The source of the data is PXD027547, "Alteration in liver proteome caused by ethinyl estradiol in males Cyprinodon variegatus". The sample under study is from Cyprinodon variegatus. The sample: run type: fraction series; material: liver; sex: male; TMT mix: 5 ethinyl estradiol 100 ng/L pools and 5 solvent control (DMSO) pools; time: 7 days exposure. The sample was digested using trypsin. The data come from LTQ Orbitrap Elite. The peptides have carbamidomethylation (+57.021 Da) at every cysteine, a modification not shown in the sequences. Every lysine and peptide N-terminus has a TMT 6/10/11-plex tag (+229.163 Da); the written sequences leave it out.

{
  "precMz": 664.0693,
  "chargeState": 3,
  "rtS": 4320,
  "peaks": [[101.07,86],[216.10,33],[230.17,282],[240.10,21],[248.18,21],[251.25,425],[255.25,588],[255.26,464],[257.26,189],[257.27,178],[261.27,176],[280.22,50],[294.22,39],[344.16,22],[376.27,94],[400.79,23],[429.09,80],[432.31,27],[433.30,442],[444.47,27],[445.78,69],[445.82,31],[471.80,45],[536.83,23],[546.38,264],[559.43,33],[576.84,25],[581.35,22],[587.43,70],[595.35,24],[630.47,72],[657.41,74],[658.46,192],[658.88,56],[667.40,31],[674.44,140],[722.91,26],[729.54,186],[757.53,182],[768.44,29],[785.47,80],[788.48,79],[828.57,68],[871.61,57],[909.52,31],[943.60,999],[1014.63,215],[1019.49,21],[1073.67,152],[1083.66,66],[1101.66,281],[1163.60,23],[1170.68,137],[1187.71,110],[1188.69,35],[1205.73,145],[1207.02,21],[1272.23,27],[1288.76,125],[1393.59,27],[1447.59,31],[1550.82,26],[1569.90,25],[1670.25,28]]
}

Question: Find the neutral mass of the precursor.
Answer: Applying (m/z − 1.00728) × 3 yields 1989.186 Da.

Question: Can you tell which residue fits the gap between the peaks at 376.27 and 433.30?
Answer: The separation is 57.03, consistent with glycine (G) at residue mass 57.02.

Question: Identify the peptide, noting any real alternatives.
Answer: KAVADASSQQLGK (99%)

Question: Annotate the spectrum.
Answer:
Q immonium: 101.07
int SQ: 216.10
tag ion: 230.17
b1++: 294.22
int SQQ: 344.16
y1: 376.27
y2: 433.30
y3: 546.38
a1: 559.43
b1: 587.43
a2: 630.47
y4-NH3: 657.41
b2: 658.46
b9++: 658.88
y4: 674.44
b10++: 722.91
a3: 729.54
b3: 757.53
y5-NH3: 785.47
b4: 828.57
b5: 943.60
b6: 1014.63
a7: 1073.67
b7-H2O: 1083.66
b7: 1101.66
b8-H2O: 1170.68
b8: 1188.69

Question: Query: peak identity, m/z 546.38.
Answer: The ion y3 gives the peak at m/z 546.38; it corresponds to the last 3 residues (LGK), charge 1+.

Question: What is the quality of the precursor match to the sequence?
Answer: Against the calculated m/z of 664.0682, the error is +1.7 ppm.